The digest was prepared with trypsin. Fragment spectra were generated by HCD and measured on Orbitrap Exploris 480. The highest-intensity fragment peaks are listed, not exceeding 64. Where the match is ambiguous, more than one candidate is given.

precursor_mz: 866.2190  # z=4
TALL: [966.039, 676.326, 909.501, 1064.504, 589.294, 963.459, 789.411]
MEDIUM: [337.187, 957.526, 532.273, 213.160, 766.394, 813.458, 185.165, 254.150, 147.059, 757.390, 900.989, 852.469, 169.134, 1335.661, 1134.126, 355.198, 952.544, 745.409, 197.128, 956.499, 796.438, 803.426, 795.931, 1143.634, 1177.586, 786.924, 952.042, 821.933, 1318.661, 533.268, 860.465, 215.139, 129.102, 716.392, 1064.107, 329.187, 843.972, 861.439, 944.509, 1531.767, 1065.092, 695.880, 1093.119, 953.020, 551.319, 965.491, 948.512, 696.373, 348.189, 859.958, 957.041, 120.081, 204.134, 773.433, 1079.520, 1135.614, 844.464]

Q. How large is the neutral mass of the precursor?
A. 3460.847 Da, i.e. (m/z − 1.00728) × 4.

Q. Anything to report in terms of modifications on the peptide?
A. Yes, as follows: propionamide on C25.

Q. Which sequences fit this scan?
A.
* LVLTGADKHNLNNVTLNIPVGTLTC(+71.04)ISGPSGSGK	very likely, 90%

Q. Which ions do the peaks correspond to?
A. y2 204.134 | y4 348.189 | y6 532.273 | y7 589.294 | y8 676.326 | y9 789.411 | y10 963.459 | y11 1064.504 | y12 1177.586 | y14 1335.661 | y16 1531.767 | y16^2+ 766.394 | b2 213.160 | b13^2+ 695.880 | b14^2+ 745.409 | b15^2+ 795.931 | b16^2+ 852.469 | b17^2+ 909.501 | b18^2+ 966.039 | b20^2+ 1064.107 | y1-18 129.102 | y16-18^2+ 757.390 | b15-18^2+ 786.924 | b16-17^2+ 843.972 | b17-17^2+ 900.989 | b18-18^2+ 957.041 | b18-17^2+ 957.526 | b22-18^2+ 1134.126 | a2 185.165 | internal-PV-28 169.134 | internal-PV 197.128 | internal-LT 215.139 | internal-PVG 254.150 | internal-PVGT 355.198 | b15^2+ M+1 796.438

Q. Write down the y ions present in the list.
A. y2, y4, y6, y7, y8, y9, y10, y11, y12, y14 and y16.